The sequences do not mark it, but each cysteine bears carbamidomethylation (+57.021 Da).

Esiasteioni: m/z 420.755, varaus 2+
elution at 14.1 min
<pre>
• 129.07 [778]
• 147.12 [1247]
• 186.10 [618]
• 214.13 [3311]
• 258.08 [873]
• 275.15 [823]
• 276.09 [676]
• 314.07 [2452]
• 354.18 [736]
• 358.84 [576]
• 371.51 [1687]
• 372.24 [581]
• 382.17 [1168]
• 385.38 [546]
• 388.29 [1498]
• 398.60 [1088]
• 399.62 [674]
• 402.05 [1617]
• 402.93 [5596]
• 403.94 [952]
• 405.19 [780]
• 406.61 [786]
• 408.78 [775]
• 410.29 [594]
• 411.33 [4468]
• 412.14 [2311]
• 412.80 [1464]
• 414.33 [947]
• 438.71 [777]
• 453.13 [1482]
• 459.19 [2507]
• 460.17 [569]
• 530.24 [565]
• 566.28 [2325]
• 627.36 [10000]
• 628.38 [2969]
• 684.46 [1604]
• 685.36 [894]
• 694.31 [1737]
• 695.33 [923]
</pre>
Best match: K(+27.99)GPAAIQK 70%; (+27.99)-KGPAAIQK 20%
The peaks do not settle the modification site.
Protein: Keratin, type I cytoskeletal 9 (KRT9, P35527)
Protein's organism: Homo sapiens
Precursor neutral mass: 839.495 Da
Peak identities for the first candidate: y6 = 627.36, precursor-H2O++ = 411.33, b2 = 214.13, y6 iso1 = 628.38, y4 = 459.19, b6 = 566.28, b7 = 694.31, y7 = 684.46, y3 = 388.29, b5 = 453.13, y1 = 147.12, b4 = 382.17, b7 iso1 = 695.33, y7 iso1 = 685.36, y2-NH3 = 258.08, y2 = 275.15, a4 = 354.18, a2 = 186.10, y4 iso1 = 460.17, y5 = 530.24

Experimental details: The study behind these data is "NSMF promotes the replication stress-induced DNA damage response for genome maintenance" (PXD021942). This one is from Homo sapiens. FLAG-M2 immunoprecipitation of SFB-NSMF from HEK293T lysates, SDS-PAGE, Coomassie staining, in-gel tryptic digestion; nanoLC C18 (EASY-nLC 1200) with data-dependent acquisition on an Orbitrap Fusion Lumos. Experimental condition: strain: HEK293T; material: cell lysate; extract: FLAG-M2 immunoprecipitation, in-gel digest. The proteins underwent trypsin digestion. Instrument: Orbitrap Fusion Lumos, CID. Low-resolution MS/MS; allow 0.5 m/z on fragment masses.